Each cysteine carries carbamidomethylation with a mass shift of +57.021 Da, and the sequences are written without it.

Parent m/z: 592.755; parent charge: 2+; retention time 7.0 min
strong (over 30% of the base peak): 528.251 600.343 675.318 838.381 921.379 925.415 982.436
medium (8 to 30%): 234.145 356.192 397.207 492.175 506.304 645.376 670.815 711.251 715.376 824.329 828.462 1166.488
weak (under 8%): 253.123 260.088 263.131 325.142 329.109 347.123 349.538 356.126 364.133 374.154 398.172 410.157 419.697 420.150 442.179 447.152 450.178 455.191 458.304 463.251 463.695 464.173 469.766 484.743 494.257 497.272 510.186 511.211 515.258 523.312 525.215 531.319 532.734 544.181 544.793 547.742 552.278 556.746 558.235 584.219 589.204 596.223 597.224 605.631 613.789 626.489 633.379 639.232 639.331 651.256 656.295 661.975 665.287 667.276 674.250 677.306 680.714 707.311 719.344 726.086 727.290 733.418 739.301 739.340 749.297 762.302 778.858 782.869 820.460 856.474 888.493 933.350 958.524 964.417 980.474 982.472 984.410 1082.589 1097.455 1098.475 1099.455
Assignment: SDGSYFMYSK
Conf.: 0.99
Modified residues: none | Chemical formula: C53H73N11O18S | Bonds covered: 8 of 9 | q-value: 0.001 | Order not fixed by the main ion series: S9-K10
Fragment matches: 234.145 (y2), 397.207 (y3), 528.251 (y4), 675.318 (y5), 838.381 (y6), 419.697 (y6^2), 925.415 (y7), 982.436 (y8), 1097.455 (y9), 260.088 (b3), 347.123 (b4), 510.186 (b5), 964.417 (y8-H2O), 329.109 (b4-H2O), 492.175 (b5-H2O), 933.350 (b8-H2O), 398.172 (int. SYF), 442.179 (int. YFM), 455.191 (int. GSYF)

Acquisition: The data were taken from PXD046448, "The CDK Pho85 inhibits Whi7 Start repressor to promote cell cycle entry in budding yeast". The sample was obtained from Saccharomyces cerevisiae. The sample: genotype: wild type. Digestion enzyme: trypsin.